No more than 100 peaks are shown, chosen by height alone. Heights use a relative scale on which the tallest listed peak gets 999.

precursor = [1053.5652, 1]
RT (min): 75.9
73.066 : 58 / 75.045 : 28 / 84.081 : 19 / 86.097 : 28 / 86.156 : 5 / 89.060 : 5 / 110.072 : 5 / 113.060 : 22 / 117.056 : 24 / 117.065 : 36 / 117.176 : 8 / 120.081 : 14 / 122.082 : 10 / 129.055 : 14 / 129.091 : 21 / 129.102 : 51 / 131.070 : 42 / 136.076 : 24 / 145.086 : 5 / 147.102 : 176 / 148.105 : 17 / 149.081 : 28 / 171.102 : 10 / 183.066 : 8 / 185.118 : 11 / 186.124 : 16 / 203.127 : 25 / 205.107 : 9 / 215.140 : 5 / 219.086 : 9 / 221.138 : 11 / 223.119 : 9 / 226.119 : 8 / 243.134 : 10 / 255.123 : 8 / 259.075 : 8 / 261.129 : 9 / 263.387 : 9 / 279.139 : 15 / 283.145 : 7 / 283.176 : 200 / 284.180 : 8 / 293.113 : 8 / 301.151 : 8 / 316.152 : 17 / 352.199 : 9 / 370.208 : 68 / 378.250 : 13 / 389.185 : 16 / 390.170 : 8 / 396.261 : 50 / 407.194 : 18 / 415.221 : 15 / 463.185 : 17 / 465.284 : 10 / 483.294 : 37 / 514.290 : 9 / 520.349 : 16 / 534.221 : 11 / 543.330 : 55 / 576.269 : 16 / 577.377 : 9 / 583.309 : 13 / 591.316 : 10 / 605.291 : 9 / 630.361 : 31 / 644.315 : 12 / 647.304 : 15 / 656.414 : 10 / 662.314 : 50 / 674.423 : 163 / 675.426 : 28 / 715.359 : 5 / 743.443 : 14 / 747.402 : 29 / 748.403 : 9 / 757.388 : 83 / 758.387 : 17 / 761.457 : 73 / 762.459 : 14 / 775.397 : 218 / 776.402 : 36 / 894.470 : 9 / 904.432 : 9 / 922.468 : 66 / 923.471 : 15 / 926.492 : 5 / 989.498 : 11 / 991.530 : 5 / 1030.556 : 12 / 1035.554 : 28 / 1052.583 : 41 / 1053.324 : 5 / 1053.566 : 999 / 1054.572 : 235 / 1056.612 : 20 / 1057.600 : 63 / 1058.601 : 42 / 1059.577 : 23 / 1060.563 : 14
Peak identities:
520.35 → y4
577.38 → y5
674.42 → y6
761.46 → y7
293.11 → b2
534.22 → b5
662.31 → b6
775.40 → b7
922.47 → b8
743.44 → y7-H2O
757.39 → b7-H2O
747.40 → a7
894.47 → a8
1035.55 → prec-H2O
1053.57 → prec
283.18 → int. PGK
370.21 → int. SPGK
396.26 → int. PGKI
543.33 → int. PGKIF
84.08 → imm. K-NH3
86.10 → imm. L/I
120.08 → imm. F
136.08 → imm. Y
284.18 → int. PGK isotope
675.43 → y6 isotope
748.40 → a7 isotope
758.39 → b7-H2O isotope
762.46 → y7 isotope
776.40 → b7 isotope
923.47 → b8 isotope
1054.57 → prec isotope
Top hit: YESPGKIFL
Probability correct: 99%
Modified residues: none | Share of listed intensity explained: 67% | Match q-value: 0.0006 | Observed mass: 1052.558 Da | Order not fixed by the main ion series: Y1-E2

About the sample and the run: In terms of species, the sample is from Homo sapiens. Experimental condition: strain: HMy2.C1R transfected with HLA-B*40:02; material: B lymphoblastoid cells; extract: HLA class I-bound peptides (W6/32 immunoaffinity, acid elution). Sample preparation did not include digestion with a protease. Mass spectrometer: Q Exactive. Fragmentation method: HCD.